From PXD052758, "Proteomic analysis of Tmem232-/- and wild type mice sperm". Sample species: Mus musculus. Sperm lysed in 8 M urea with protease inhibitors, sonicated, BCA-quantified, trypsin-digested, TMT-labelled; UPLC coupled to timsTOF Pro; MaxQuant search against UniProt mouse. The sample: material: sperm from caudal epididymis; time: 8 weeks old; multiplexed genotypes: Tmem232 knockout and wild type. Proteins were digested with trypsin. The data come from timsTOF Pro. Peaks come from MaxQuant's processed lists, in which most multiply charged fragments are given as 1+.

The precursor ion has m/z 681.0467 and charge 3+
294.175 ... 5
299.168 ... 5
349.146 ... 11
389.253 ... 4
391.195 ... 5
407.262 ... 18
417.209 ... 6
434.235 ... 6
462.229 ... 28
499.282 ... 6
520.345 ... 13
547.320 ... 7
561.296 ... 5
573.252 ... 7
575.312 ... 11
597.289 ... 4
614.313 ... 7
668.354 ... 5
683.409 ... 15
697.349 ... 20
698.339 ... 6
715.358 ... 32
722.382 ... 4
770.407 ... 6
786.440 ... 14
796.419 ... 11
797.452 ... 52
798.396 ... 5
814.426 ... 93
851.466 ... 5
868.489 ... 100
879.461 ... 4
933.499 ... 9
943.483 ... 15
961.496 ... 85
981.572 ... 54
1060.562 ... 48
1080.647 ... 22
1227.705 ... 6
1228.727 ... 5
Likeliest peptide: KLEQDTVFVLANYILFK (99%)
Modifications: none
Chemical formula: C98H153N21O26
Precursor mass error: -5.5 ppm
Matched intensity: 88%
Backbone bonds with an ion: 11 of 16
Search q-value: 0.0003
From protein: Alpha-1-antitrypsin 1-5 (Serpina1e, Q00898)
Measured neutral mass: 2040.118 Da
Residues the ladder does not order: K1-Q4, L15-K17
Peak annotations:
  407.262 y3
  520.345 y4
  683.409 y5
  797.452 y6
  868.489 y7
  981.572 y8
  1080.647 y9
  1227.705 y10
  499.282 b4
  614.313 b5
  715.358 b6
  814.426 b7
  961.496 b8
  1060.562 b9
  389.253 y3-H2O
  851.466 y7-NH3
  597.289 b5-NH3
  697.349 b6-H2O
  698.339 b6-NH3
  796.419 b7-H2O
  943.483 b8-H2O
  933.499 a8
  299.168 int(LAN)
  349.146 int(ANY)
  391.195 int(NYI)
  462.229 int(LANY)